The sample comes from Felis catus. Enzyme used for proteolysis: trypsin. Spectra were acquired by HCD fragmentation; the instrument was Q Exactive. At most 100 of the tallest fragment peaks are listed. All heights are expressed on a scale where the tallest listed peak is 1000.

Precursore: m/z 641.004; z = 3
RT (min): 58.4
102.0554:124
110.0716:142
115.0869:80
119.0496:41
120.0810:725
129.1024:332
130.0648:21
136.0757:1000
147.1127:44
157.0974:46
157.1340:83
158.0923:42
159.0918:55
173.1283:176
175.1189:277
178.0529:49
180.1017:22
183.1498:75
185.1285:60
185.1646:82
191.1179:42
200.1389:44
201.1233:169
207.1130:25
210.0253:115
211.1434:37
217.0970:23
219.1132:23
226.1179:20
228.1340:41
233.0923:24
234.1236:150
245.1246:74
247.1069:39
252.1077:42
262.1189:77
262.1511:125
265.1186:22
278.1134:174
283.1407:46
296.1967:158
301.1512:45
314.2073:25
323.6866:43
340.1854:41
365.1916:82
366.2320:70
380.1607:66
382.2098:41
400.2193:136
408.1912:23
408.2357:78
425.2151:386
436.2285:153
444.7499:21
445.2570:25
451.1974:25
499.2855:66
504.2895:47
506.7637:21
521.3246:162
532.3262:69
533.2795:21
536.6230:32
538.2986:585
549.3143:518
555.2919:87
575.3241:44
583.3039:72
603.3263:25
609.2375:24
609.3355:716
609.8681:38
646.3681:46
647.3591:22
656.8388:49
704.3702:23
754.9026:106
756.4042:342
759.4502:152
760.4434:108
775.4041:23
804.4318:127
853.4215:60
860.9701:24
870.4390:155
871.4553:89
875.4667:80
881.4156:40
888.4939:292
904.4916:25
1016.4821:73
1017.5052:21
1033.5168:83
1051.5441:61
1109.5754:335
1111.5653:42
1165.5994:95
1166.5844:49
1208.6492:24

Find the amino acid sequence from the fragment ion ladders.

Neutral precursor mass: 1919.990 Da, from m/z 641.004 at charge 3+.

y series, C-terminal end first, starting from the mass of water plus a proton (19.018):
y1 175.1189: +156.1011 = R
y2 262.1511: +87.0322 = S
y3 425.2151: +163.0640 = Y
y4 538.2986: +113.0835 = L/I
y5 609.3355: +71.0369 = A
y6 756.4042: +147.0687 = F
y7 870.4390: +114.0348 = N
y8 1033.5168: +163.0778 = Y
Delta (MH+ - last y): 887.48 = an open gap

Start at 1.007 (a proton) and follow the b series from the N-terminus:
b2 185.1285: +184.1212 = maybe A + L/I; order not shown
b4 436.2285: +251.1000 = maybe H + N; order not shown
b5 549.3143: +113.0858 = L/I
b6 646.3681: +97.0538 = P
b7 759.4502: +113.0821 = L/I
b8 888.4939: +129.0437 = E
b10 1165.5994: +277.1055 = maybe N + Y; order not shown

Together the steps give [184.1212][251.1000]LPLEYNFALYSR, with each open stretch written as its mass. L is written for L/I.

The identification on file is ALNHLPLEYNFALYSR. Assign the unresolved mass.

AL weighs 184.121, for the gap of 184.1212.
NH weighs 251.102, for the gap of 251.1000.
Total: 1919.989 Da calculated, 1919.990 Da from the precursor.

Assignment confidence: very high, 99%
Fragment ions: 102.0554 [immonium E] | 110.0716 [immonium H] | 120.0810 [immonium F] | 136.0757 [immonium Y] | 157.1340 [a2] | 158.0923 [y1-NH3] | 175.1189 [y1] | 183.1498 [internal LP-CO] | 185.1285 [b2] | 191.1179 [internal FA-CO] | 200.1389 [internal LN-CO] | 211.1434 [internal LP] | 219.1132 [internal FA] | 228.1340 [internal LN] | 234.1236 [internal NF-CO] | 245.1246 [y2-NH3] | 252.1077 [internal NH] | 262.1189 [internal NF] | 262.1511 [y2] | 278.1134 [internal YN] | 323.6866 [b6^2+] | 340.1854 [internal PLE] | 365.1916 [internal LNH] | 408.1912 [y3-NH3] | 408.2357 [a4] | 425.2151 [y3] | 436.2285 [b4] | 444.7499 [b8^2+] | 538.2986 [y4] | 549.3143 [b5] | 583.3039 [b10^2+] | 609.3355 [y5] | 646.3681 [b6] | 656.8388 [b11^2+] | 756.4042 [y6] | 759.4502 [b7] | 853.4215 [y7-NH3] | 870.4390 [y7] | 888.4939 [b8] | 1016.4821 [y8-NH3] | 1033.5168 [y8] | 1165.5994 [b10]